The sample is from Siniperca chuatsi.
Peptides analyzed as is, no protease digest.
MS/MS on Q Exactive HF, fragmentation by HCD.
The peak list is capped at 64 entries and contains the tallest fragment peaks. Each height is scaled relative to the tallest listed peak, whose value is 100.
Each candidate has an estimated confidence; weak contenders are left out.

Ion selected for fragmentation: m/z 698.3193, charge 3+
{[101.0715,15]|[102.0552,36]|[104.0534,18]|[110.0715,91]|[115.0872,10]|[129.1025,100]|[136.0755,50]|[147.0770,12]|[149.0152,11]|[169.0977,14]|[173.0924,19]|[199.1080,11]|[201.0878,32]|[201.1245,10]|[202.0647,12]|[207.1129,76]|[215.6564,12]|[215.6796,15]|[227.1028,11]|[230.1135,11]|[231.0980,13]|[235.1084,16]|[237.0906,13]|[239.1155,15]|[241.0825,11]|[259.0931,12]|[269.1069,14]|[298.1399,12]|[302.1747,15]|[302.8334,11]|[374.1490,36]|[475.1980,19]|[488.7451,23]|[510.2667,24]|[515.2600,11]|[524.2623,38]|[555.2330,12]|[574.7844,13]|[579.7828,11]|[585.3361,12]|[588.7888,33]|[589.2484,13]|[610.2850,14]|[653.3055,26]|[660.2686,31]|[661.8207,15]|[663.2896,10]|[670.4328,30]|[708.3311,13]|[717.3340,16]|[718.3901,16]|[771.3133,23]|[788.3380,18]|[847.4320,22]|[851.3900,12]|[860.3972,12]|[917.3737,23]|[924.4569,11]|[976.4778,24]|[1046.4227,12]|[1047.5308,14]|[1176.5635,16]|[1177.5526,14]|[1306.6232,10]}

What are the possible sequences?
AYKRQAEEAEEQANTHMS
Confidence in the match: near certain

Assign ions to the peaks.
ion	m/z
imm. Q	101.0715
imm. E	102.0552
imm. M	104.0534
imm. H	110.0715
imm. Y	136.0755
internal-AE-CO	173.0924
internal-AE	201.0878
a2	207.1129
internal-EE-CO	231.0980
b2	235.1084
y2	237.0906
internal-TH	239.1155
internal-EE-H2O	241.0825
internal-EE	259.0931
internal-HM	269.1069
y3	374.1490
y4	475.1980
b8^2	488.7451
b9-H2O^2	515.2600
b9^2	524.2623
b10-H2O^2	579.7828
b10^2	588.7888
y5	589.2484
b11^2	653.3055
y6	660.2686
b12-H2O^2	708.3311
b12^2	717.3340
b6	718.3901
y7-NH3	771.3133
y7	788.3380
b7	847.4320
b15-H2O^2	851.3900
b15^2	860.3972
y8	917.3737
b8	976.4778
y9	1046.4227
b9	1047.5308
b10	1176.5635